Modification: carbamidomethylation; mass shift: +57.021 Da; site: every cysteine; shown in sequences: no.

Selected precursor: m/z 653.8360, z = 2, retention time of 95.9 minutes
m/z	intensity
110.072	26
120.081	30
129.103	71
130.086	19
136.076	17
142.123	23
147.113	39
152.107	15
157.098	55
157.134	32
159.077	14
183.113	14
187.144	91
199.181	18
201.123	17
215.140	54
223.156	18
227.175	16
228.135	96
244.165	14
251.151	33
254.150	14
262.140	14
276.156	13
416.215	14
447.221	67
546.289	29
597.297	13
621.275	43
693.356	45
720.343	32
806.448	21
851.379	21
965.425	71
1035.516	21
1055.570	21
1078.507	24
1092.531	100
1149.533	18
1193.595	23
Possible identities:
  LTGGGDLFVGNEK (prob. 99%)
Chemical formula: C57H91N15O20
Bonds covered: 9 of 12
Source protein: Keratin, type I cytoskeletal 20 (KRT20, P35900)
Residues: 59-71
Species: Homo sapiens
What each peak is:
110.072	26	?
120.081	30	immonium F
129.103	71	y1-H2O
130.086	19	y1-NH3
136.076	17	?
142.123	23	?
147.113	39	y1
152.107	15	?
157.098	55	int VG
157.134	32	?
159.077	14	int TG
183.113	14	?
187.144	91	a2
199.181	18	?
201.123	17	?
215.140	54	b2
223.156	18	?
227.175	16	?
228.135	96	?
244.165	14	a3
251.151	33	?
254.150	14	b3-H2O
262.140	14	?
276.156	13	y2
416.215	14	?
447.221	67	y4
546.289	29	y5
597.297	13	y12²⁺
621.275	43	?
693.356	45	y6
720.343	32	?
806.448	21	y7
851.379	21	?
965.425	71	?
1035.516	21	y10
1055.570	21	?
1078.507	24	?
1092.531	100	y11
1149.533	18	?
1193.595	23	y12

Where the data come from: Taxonomy: Homo sapiens. Recorded for this sample: material: colorectal tissue, microdissected cells (FFPE); clinical group: adenoma. The experiment used HCD for fragmentation.